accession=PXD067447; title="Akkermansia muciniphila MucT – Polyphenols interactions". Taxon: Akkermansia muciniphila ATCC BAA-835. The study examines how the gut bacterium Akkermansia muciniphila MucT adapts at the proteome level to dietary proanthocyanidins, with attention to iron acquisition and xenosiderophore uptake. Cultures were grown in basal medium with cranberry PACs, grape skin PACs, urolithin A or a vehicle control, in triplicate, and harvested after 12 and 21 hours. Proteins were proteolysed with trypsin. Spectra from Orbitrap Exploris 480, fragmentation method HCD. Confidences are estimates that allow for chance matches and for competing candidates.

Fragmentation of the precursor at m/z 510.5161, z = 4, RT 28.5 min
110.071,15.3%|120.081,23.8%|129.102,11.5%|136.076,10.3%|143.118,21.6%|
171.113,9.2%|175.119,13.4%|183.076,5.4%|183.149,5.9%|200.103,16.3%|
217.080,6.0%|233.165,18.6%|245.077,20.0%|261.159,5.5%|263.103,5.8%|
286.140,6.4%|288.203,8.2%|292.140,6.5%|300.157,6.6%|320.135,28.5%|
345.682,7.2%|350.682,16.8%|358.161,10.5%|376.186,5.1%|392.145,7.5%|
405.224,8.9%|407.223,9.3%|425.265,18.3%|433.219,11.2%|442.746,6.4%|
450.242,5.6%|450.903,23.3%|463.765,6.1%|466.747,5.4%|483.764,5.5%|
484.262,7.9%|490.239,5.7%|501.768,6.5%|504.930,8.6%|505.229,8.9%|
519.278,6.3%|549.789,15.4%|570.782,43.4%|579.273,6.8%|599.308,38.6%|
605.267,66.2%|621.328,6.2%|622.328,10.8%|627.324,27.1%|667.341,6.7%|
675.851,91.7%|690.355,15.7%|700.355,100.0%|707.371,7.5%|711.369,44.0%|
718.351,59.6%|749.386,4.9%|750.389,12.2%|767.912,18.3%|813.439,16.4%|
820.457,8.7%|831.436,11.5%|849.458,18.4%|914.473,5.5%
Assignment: LFDEIAPLCAERKGGYTR
Confidence in the match: firm, 99%
Modified residues: none | Elemental formula: C90H143N25O27S | Mass error: +2.3 ppm | Matched intensity: 35% | Backbone bonds with an ion: 10 of 17 | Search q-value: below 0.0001 | From protein: Large ribosomal subunit protein bL17 (rplQ, B2UL54) | Residues: 79-96 | Organism: Akkermansia muciniphila
Matched peaks:
110.071,15.3% ?|120.081,23.8% imm F|129.102,11.5% ?|136.076,10.3% imm Y|143.118,21.6% ?|
171.113,9.2% ?|175.119,13.4% y1|183.076,5.4% ?|183.149,5.9% ?|200.103,16.3% ?|
217.080,6.0% ?|233.165,18.6% a2|245.077,20.0% ?|261.159,5.5% b2|263.103,5.8% ?|
286.140,6.4% ?|288.203,8.2% ?|292.140,6.5% ?|300.157,6.6% ?|320.135,28.5% ?|
345.682,7.2% ?|350.682,16.8% ?|358.161,10.5% int(DEI)|376.186,5.1% b3|392.145,7.5% int(FDE)|
405.224,8.9% ?|407.223,9.3% ?|425.265,18.3% ?|433.219,11.2% ?|442.746,6.4% ?|
450.242,5.6% ?|450.903,23.3% y12³⁺|463.765,6.1% ?|466.747,5.4% ?|483.764,5.5% y8²⁺|
484.262,7.9% ?|490.239,5.7% ?|501.768,6.5% ?|504.930,8.6% ?|505.229,8.9% b4|
519.278,6.3% y9²⁺|549.789,15.4% ?|570.782,43.4% y10²⁺|579.273,6.8% ?|599.308,38.6% ?|
605.267,66.2% ?|621.328,6.2% ?|622.328,10.8% ?|627.324,27.1% y11²⁺|667.341,6.7% y12-NH3²⁺|
675.851,91.7% y12²⁺|690.355,15.7% ?|700.355,100.0% ?|707.371,7.5% ?|711.369,44.0% y13²⁺|
718.351,59.6% ?|749.386,4.9% ?|750.389,12.2% ?|767.912,18.3% y14²⁺|813.439,16.4% ?|
820.457,8.7% ?|831.436,11.5% ?|849.458,18.4% ?|914.473,5.5% ?